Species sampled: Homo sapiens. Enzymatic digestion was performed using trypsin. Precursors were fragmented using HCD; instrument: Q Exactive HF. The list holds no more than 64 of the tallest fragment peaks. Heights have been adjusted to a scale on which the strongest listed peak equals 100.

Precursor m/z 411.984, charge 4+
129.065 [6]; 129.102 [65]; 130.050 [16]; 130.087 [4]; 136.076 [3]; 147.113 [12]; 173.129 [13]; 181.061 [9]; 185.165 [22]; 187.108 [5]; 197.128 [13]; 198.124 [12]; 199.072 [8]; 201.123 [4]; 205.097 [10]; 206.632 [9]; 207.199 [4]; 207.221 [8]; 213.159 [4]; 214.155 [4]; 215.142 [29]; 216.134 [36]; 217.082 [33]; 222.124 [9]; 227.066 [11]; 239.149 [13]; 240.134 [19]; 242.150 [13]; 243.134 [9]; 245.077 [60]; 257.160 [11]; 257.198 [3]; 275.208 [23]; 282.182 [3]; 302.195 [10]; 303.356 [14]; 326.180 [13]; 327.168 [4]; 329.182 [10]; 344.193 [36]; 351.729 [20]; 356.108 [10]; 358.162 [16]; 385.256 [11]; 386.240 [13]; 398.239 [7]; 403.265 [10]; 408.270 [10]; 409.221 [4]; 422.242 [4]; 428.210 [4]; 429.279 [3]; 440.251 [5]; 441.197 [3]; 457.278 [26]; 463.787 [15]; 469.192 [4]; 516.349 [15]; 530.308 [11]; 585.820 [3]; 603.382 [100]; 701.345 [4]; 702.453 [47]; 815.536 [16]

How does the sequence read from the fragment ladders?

The precursor's neutral mass is 1643.907 Da, given m/z 411.984 and charge 4+.

The y-ion series, read from the C-terminus, with a start of 19.018 (water plus a proton):
y1 147.113: +128.095 = K
y2 275.208: +128.095 = K
y3 403.265: +128.057 = Q
y4 516.349: +113.084 = L/I
y5 603.382: +87.033 = S
y6 702.453: +99.071 = V
y7 815.536: +113.083 = L/I
Difference between MH+ and the last y ion: 829.38 = an open gap

Reading from the N-terminal end, the b series starts at a proton (1.007):
b2 216.134: +215.127 = perhaps K + S (order unknown)
b3 344.193: +128.059 = Q
b4 457.278: +113.085 = L/I
b6 701.345: +244.067 = perhaps D + E (order unknown)

Between the cleavages of b 701.345 and y 815.536, by the precursor mass: 129.04 = E

Together the steps give [gap 215.127]QL[gap 244.067]ELVSLQKK, with each open stretch written as its mass. Each L may be isoleucine.

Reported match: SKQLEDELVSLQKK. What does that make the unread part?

215.127 = SK (calculated 215.127)
244.067 = ED (calculated 244.070)
The peptide's calculated mass is 1643.909 Da.

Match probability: 99%
Annotated peaks: y1-H2O (129.102); y1-NH3 (130.087); y1 (147.113); internal-SL-CO (173.129); internal-LV-CO (185.165); internal-VS (187.108); b2-H2O (198.124); internal-SL (201.123); internal-LV (213.159); internal-QL-CO (214.155); b2 (216.134); internal-ED-CO (217.082); internal-ED-H2O (227.066); internal-QL (242.150); internal-LE (243.134); internal-ED (245.077); internal-KQ (257.160); y2-H2O (257.198); y2 (275.208); y5²⁺ (302.195); b3-H2O (326.180); b3-NH3 (327.168); internal-SLQ (329.182); b3 (344.193); y6²⁺ (351.729); internal-LED (358.162); y3-H2O (385.256); y3-NH3 (386.240); y3 (403.265); y7²⁺ (408.270); a4 (429.279); b4-NH3 (440.251); b4 (457.278); y8-H2O²⁺ (463.787); y4 (516.349); y9²⁺ (530.308); y10-H2O²⁺ (585.820); y5 (603.382); b6 (701.345); y6 (702.453); y7 (815.536)